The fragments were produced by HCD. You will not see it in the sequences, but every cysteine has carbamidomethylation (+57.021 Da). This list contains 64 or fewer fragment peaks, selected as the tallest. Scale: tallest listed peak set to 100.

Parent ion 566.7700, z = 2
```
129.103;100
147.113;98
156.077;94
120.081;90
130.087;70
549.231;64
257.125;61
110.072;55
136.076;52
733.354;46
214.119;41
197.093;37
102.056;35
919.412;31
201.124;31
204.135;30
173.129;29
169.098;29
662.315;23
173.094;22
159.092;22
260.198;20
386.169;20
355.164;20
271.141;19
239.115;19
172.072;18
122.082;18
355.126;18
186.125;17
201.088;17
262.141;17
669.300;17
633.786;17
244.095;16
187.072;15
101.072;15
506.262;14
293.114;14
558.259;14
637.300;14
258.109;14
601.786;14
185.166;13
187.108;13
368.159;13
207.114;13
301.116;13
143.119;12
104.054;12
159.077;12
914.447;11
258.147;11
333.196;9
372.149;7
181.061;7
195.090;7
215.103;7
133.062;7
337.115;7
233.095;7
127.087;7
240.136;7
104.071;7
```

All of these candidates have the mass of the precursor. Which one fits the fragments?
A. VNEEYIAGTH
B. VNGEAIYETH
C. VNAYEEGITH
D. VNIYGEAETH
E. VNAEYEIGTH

Final answer: B, VNGEAIYETH.

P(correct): 0.99
Peak identities:
| m/z | ion |
|---|---|
| 102.056 | imm(E) |
| 110.072 | imm(H) |
| 136.076 | imm(Y) |
| 156.077 | y1 |
| 186.125 | a2 |
| 197.093 | b2-NH3 |
| 214.119 | b2 |
| 239.115 | y2-H2O |
| 257.125 | y2 |
| 258.109 | int. GEA |
| 271.141 | b3 |
| 301.116 | int. NGE |
| 368.159 | y3-H2O |
| 386.169 | y3 |
| 549.231 | y4 |
| 558.259 | precursor-NH3²⁺ |
| 662.315 | y5 |
| 733.354 | y6 |
| 919.412 | y8 |